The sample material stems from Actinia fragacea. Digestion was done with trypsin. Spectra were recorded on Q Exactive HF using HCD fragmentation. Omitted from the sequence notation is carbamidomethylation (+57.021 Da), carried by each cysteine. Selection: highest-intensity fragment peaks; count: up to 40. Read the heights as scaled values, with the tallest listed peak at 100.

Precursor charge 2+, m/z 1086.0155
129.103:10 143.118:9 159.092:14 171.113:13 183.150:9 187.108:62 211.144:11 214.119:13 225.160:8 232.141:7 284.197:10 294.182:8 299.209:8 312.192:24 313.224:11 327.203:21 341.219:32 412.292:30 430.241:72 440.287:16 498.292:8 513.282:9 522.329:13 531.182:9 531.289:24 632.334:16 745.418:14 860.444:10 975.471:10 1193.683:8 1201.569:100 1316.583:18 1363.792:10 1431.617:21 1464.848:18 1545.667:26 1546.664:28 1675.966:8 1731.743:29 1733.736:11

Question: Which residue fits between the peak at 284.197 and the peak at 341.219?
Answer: They sit 57.022 apart, and that matches glycine (G) (residue mass 57.021).

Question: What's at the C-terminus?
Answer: Residue: arginine (R).

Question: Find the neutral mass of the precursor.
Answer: Multiplying (m/z − 1.00728) by 2 gives a neutral mass of 2170.016 Da.

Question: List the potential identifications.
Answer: GLLGVWNDDPEDDLTTPTGR
Probability correct: 0.99

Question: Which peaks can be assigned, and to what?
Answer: 232.141: y2, 430.241: y4, 531.289: y5, 632.334: y6, 745.418: y7, 860.444: y8, 975.471: y9, 1201.569: y11, 1316.583: y12, 1431.617: y13, 1545.667: y14, 1731.743: y15, 171.113: b2, 284.197: b3, 341.219: b4, 440.287: b5, 513.282: y5-18, 143.118: a2, 313.224: a4, 412.292: a5, 531.182: int WNDD, 159.092: immonium W, 1546.664: y14 13C

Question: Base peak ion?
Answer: Identity of m/z 1201.569: y11 - the last 11 residues (PEDDLTTPTGR), charge 1+.

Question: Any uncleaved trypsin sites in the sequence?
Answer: No missed cleavages.